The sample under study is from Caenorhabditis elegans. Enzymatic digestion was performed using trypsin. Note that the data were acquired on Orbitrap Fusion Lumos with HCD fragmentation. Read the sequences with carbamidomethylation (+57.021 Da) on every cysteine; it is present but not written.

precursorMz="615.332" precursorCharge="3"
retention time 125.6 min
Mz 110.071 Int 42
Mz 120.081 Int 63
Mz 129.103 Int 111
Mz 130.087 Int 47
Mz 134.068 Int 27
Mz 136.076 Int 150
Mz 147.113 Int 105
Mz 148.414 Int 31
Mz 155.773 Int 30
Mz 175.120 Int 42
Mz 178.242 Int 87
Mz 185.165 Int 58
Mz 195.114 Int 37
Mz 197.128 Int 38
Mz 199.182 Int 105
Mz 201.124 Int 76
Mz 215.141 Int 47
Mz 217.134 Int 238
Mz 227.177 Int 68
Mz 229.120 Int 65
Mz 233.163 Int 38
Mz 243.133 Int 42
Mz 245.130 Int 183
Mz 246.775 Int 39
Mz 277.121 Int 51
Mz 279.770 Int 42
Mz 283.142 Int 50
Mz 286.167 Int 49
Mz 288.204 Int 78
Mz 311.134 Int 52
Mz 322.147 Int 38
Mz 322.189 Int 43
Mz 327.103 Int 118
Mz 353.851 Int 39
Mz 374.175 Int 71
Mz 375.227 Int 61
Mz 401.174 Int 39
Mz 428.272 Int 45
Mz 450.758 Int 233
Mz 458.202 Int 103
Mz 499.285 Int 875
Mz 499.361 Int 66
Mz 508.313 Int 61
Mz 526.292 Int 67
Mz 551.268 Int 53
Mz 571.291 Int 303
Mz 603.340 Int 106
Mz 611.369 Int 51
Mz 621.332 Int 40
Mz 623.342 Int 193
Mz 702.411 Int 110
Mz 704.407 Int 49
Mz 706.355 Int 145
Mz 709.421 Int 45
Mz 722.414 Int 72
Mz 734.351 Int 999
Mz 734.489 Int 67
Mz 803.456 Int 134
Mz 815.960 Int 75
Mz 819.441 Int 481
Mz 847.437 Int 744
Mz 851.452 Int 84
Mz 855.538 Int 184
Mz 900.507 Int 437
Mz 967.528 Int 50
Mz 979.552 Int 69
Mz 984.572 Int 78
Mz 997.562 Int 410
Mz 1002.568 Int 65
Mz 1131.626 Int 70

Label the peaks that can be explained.
y1-H2O 129.10 | y1-NH3 130.09 | imm. Y 136.08 | y1 147.11 | int. PP 195.11 | int. TV 201.12 | int. DL 229.12 | y3 375.23 | y8²⁺ 450.76 | b4 458.20 | y9²⁺ 499.29 | int. PPTVL 508.31 | int. PTVLD 526.29 | b5 571.29 | y5 603.34 | b11²⁺ 621.33 | int. PPTVLD 623.34 | y6 702.41 | a6 706.36 | b6 734.35 | y7 803.46 | a7 819.44 | b7 847.44 | y8 900.51 | y9-H2O 979.55 | y9 997.56

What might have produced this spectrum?
DRADLYIPPTVLDVEK
P(correct): 0.99

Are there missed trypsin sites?
1 left uncut: after R2.

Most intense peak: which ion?
Peak m/z 734.351 -> b6: the first 6 residues (DRADLY), charge 1+.

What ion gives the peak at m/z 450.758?
The peak at m/z 450.758 belongs to y8²⁺, i.e. the last 8 residues (PTVLDVEK), charge 2+.

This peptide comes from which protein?
Aldehyde dehydrogenase (alh-4, A0A486WWU7), residues 311 to 326.